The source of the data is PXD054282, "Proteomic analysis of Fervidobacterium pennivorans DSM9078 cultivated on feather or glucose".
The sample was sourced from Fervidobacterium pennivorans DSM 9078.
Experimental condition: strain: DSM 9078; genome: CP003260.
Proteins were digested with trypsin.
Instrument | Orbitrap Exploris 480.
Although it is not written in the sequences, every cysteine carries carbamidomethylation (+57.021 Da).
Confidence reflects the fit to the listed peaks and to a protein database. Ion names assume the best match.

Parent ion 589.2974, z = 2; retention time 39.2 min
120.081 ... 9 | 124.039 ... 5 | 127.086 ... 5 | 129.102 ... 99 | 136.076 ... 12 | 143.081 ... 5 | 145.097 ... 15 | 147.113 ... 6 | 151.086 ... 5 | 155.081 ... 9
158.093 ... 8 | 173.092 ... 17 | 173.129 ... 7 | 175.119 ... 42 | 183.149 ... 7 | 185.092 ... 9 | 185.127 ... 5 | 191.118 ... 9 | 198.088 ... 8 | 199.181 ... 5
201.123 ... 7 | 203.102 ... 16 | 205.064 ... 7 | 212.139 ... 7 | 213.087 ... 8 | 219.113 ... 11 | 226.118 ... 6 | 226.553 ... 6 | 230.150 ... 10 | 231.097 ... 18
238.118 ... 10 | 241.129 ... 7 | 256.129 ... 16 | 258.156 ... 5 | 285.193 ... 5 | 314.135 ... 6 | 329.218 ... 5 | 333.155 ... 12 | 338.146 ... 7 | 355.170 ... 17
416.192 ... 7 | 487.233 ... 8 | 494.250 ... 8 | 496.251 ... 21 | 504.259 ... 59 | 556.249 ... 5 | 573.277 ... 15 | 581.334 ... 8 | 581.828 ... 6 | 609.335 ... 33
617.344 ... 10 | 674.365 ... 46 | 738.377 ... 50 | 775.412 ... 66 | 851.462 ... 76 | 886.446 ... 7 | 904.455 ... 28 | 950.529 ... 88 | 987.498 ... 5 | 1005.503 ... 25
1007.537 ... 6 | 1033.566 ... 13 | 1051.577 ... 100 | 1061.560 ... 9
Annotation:
* 175.119 = y1 +R
* 504.259 = y4 +PTM
* 617.344 = y5 +L
* 674.365 = y6 +G
* 775.412 = y7 +T
* 904.455 = y8 +E
* 1005.503 = y9 +T
* 173.092 = b2 +AT
* 158.093 = y1-NH3
* 487.233 = y4-NH3
* 886.446 = y8-H2O
* 987.498 = y9-H2O
* 494.250 = y9-H2O++
* 155.081 = b2-H2O
* 256.129 = b3-H2O
* 145.097 = a2
Ranked matches:
1. ATTETGLPTMR 99%
Calculated monoisotopic mass: 1176.5809 Da | Backbone bonds with an ion: 7 of 10 | Protein match: Uncharacterized protein (Ferpe_1377, H9UD60) | Residues: 111-121 | Taxon: Fervidobacterium pennivorans | Observed mass: 1176.580 Da | Order not shown by the fragments: A1-T2, P8-M10